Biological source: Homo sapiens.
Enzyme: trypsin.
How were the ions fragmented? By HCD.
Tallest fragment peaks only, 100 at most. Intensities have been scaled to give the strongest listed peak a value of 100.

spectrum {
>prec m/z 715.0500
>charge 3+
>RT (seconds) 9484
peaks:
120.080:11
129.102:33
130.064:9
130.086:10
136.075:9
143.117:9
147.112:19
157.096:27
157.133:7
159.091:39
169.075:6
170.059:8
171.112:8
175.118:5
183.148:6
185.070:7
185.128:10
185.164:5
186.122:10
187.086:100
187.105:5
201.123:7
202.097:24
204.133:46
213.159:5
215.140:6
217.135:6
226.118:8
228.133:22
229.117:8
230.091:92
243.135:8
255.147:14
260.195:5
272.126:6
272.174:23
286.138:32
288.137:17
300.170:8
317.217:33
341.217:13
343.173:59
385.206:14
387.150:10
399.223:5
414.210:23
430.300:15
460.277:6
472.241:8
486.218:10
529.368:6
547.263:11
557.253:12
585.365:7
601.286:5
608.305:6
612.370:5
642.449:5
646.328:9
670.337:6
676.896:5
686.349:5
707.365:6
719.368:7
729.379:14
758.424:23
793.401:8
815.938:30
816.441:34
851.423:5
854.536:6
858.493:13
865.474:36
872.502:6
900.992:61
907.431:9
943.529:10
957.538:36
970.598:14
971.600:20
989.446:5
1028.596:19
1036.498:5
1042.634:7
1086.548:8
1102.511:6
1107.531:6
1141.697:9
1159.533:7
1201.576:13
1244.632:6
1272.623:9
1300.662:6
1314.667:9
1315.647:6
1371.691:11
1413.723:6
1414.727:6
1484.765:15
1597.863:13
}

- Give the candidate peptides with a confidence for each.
  [Carbamyl]-WLAVDYENVRPDIVLLGK
Conf.: 0.99

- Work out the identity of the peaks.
  - y1-H2O, 129.102
- y1-NH3, 130.086
- Imm-Y, 136.075
- internal AV-CO, 143.117
- y1, 147.112
- internal LA-CO, 157.133
- Imm-W, 159.091
- internal AV, 171.112
- internal LA, 185.128
- internal IV-CO, 185.164
- y2-H2O, 186.122
- y2-NH3, 187.105
- internal DI-CO, 201.123
- a1, 202.097
- y2, 204.133
- internal IV, 213.159
- internal DI, 229.117
- b1, 230.091
- internal AVD, 286.138
- y3, 317.217
- b2, 343.173
- internal LAVD, 399.223
- b3, 414.210
- y4, 430.300
- y5, 529.368
- y11^2+, 612.370
- y6, 642.449
- y12^2+, 676.896
- y13^2+, 758.424
- y14^2+, 815.938
- y14^2+ isotope, 816.441
- y8, 854.536
- y15^2+, 865.474
- y16^2+, 900.992
- y17^2+, 957.538

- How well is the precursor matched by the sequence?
  By calculation the m/z is 715.0564, which means an error of -8.9 ppm.

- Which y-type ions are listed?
  y1, y2, y3, y4, y5, y6, y8, y11, y12, y13, y14, y15, y16 and y17.

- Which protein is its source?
  Ornithine aminotransferase, mitochondrial (OAT, P04181), residues 275 to 292.